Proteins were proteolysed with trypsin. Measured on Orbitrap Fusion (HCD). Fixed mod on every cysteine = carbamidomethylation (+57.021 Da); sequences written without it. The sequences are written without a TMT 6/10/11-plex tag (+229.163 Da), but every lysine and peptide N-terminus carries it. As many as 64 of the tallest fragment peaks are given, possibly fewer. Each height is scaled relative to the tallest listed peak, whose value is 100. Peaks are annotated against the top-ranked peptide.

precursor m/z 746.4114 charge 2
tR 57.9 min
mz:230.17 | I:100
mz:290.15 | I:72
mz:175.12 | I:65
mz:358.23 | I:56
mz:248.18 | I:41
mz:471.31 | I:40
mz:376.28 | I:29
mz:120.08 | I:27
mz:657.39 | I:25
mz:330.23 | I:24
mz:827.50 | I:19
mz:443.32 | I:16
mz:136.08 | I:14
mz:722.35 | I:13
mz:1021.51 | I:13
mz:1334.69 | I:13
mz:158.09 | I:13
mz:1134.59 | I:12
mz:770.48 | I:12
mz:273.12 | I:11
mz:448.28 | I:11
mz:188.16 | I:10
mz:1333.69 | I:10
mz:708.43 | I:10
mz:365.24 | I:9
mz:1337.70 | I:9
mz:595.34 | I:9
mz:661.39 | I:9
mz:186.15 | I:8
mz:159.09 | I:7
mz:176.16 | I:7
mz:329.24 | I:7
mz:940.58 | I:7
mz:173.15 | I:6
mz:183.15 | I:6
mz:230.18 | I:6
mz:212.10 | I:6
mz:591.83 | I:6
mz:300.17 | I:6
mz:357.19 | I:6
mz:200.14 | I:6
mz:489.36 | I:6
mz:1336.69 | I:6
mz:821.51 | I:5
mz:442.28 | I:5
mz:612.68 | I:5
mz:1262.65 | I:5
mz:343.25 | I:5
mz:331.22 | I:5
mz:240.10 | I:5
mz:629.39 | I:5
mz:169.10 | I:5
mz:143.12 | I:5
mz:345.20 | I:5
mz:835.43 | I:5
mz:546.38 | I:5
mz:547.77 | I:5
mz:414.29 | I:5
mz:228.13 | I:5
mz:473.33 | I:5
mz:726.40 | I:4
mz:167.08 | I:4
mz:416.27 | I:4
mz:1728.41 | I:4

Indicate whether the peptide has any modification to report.
Modifications to report: none.

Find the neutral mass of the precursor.
The expression (m/z − 1.00728) × 2 evaluates to 1490.808 Da.

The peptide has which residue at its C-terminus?
Arginine, i.e. R.

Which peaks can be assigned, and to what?
mz,ion
175.12,y1 +R
290.15,y2 +D
722.35,y6
835.43,y7 +L
1021.51,y8 +W
1134.59,y9 +I
358.23,b1 +Q
471.31,b2 +I
657.39,b3 +W
770.48,b4 +L
827.50,b5 +G
940.58,b6 +L
158.09,y1-NH3
273.12,y2-NH3
330.23,a1
443.32,a2
629.39,a3
300.17,internal IW
357.19,internal WLG
120.08,Imm-F
159.09,Imm-W
230.17,intact tag

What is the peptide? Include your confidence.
{"QIWLGLFDDR": 0.99}